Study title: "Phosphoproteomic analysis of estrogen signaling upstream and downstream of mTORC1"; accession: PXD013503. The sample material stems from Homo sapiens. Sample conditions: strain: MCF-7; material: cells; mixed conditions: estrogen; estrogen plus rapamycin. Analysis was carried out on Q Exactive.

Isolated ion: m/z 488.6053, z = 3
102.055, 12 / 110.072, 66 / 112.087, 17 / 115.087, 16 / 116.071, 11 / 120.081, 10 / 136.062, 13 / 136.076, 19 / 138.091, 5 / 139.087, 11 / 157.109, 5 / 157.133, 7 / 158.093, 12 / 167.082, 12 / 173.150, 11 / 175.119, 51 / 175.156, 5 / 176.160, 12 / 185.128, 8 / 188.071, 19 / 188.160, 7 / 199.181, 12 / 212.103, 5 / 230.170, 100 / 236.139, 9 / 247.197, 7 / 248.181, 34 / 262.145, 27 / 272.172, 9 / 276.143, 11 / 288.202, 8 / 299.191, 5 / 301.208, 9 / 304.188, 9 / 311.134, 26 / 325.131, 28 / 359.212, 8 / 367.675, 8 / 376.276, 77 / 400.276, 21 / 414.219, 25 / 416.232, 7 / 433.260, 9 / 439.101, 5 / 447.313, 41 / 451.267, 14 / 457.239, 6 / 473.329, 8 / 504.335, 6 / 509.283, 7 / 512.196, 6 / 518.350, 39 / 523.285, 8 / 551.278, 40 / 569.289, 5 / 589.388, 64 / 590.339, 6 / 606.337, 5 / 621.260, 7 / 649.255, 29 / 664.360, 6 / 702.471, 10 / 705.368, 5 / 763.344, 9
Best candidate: [TMT6plex]-S[Phospho]DHLIAAAK[TMT6plex]
Estimated confidence: almost certain
Modified residues: a TMT 6/10/11-plex tag on the N-terminus, phosphorylation on S1 and a TMT 6/10/11-plex tag on K9 | Elemental formula: C56[13C]8H109N14[15N]2O20P | Error: -0.7 ppm | Matched intensity: 51% | Bonds covered: 7 of 8 | Organism: Homo sapiens | Precursor neutral mass: 1462.794 Da
Identified fragments:
110.072	immonium H
157.133	internal-IA-CO
185.128	internal-IA
230.170	cleaved tag
276.143	b3-H3PO4++
325.131	b3++
376.276	y1
414.219	b2-H3PO4
447.313	y2
512.196	b2
518.350	y3
551.278	b3-H3PO4
589.388	y4
621.260	a3
649.255	b3
664.360	b4-H3PO4
702.471	y5